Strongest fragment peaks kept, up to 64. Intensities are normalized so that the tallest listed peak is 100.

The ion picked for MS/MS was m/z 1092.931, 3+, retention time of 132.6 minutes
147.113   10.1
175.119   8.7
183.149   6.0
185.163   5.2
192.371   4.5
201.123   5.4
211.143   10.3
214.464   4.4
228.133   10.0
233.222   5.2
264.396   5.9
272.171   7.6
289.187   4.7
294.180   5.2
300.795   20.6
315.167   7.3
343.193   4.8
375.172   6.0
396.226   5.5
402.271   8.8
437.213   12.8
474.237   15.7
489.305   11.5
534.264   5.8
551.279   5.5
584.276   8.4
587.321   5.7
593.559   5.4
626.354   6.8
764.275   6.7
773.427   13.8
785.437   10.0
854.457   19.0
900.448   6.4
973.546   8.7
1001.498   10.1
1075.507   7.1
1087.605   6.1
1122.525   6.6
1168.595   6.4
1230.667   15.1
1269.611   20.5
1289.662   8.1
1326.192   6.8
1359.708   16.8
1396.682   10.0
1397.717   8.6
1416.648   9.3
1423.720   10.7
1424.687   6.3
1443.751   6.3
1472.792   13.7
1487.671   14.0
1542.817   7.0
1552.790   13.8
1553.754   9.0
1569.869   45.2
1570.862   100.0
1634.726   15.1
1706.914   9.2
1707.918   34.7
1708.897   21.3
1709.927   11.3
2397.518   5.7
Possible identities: {"LNSVQSSERPLFLVHPIEGSITVFHSLAAK": 0.99}
Modifications: none; Chemical formula: C149H238N40O43; Monoisotopic mass: 3275.7666 Da; Backbone bonds with an ion: 15 of 29; Taxon: Rattus norvegicus; Observed mass: 3275.771 Da
Assigned peaks: [(147.113, "y1"), (183.149, "internal-PL-28"), (201.123, "y2-17"), (211.143, "internal-PL"), (228.133, "b2"), (289.187, "y3"), (315.167, "b3"), (396.226, "b4-18"), (402.271, "y4"), (489.305, "y5"), (626.354, "y6"), (773.427, "y7"), (785.437, "y15^2"), (854.457, "b15^2"), (973.546, "y9"), (1001.498, "b9"), (1230.667, "y12"), (1326.192, "b24^2"), (1359.708, "y13"), (1472.792, "y14"), (1569.869, "y15"), (1570.862, "b14"), (1706.914, "y16"), (1707.918, "b15")]

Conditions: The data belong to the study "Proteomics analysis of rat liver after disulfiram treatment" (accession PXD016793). Biological source: Rattus norvegicus. Sample conditions: strain: Sprague-Dawley; material: liver; treatment: disulfiram; dose: 100 mg/kg body weight; medium: standard diet; time: 12 weeks. Protein cleavage by trypsin. Note that the data were acquired on Q Exactive with HCD fragmentation.